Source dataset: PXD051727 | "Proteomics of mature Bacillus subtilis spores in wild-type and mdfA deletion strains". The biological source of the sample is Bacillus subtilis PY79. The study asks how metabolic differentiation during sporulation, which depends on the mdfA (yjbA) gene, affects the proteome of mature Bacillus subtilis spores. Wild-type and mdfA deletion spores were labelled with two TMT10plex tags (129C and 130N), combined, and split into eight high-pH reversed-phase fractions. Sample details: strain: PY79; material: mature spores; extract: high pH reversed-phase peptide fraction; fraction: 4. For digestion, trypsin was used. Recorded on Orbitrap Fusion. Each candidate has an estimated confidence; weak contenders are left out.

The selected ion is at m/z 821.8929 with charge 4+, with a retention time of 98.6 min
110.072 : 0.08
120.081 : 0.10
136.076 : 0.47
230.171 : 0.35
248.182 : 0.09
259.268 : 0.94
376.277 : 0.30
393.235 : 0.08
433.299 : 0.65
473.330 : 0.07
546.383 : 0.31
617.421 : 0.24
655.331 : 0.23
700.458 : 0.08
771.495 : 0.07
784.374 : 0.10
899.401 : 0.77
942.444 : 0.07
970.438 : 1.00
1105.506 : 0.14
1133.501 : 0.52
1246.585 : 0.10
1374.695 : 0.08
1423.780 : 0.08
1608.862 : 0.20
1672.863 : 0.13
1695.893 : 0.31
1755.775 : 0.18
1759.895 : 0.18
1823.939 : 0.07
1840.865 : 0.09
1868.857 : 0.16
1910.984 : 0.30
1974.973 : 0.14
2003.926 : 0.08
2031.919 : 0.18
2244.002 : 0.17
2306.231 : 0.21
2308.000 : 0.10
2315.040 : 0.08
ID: [TMT6plex]-YFDEDAYLSQSGQLYMEAAAM[Oxidation]ALGK[TMT6plex] with a potassium ion in place of a proton (+37.956 Da) (unlocalised) [moderate] / [TMT6plex]-YFDEDAYLSQSGQLYM[Oxidation]EAAAMALGK[TMT6plex] + a potassium ion in place of a proton (+37.956 Da) (site open) [very weak]
These differ only in where the modification sits.
Organism: Bacillus subtilis
Precursor neutral mass: 3283.542 Da
Annotation under the best match:
970.438	b6
899.401	b5
433.299	y2
1133.501	b7
136.076	imm Y
230.171	cleaved tag
546.383	y3
376.277	y1
617.421	y4
655.331	b3
1105.506	a7
1974.973	y17-CH4SO
784.374	b4
1246.585	b8
120.081	imm F
700.458	y5-CH4SO
393.235	b1
771.495	y6-CH4SO
942.444	a6